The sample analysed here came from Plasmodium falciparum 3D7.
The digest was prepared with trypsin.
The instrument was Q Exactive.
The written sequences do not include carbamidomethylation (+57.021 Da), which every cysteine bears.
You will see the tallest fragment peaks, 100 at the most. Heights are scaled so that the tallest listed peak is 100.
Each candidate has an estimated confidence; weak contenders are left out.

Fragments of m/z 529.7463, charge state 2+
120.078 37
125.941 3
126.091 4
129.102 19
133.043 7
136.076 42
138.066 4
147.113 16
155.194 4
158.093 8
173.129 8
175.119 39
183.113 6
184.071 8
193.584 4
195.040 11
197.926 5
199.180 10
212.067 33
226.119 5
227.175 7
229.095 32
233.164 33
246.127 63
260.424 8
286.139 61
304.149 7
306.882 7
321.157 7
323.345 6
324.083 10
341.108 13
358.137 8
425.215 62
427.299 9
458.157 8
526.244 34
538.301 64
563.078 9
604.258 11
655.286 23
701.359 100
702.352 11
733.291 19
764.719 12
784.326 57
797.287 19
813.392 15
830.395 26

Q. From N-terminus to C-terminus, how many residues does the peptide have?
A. It has 8 residues.

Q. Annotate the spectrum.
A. 175.119: y(1) +R, 425.215: y(3) +SY, 538.301: y(4) +I, 701.359: y(5) +Y, 830.395: y(6) +E, 229.095: b(2) +NN, 358.137: b(3) +E, 158.093: y(1)-NH3, 321.157: y(2)-NH3, 813.392: y(6)-NH3, 212.067: b(2)-NH3, 341.108: b(3)-NH3, 136.076: Imm-Y

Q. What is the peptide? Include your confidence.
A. NNEYISYR - strong, 95%

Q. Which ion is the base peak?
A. m/z 701.359 corresponds to y(5), i.e. the last 5 residues (YISYR), charge 1+.

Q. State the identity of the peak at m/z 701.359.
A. That peak, m/z 701.359, is y(5): the last 5 residues (YISYR), charge 1+.

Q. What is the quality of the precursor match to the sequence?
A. By calculation the m/z is 529.7487, which means an error of -4.6 ppm.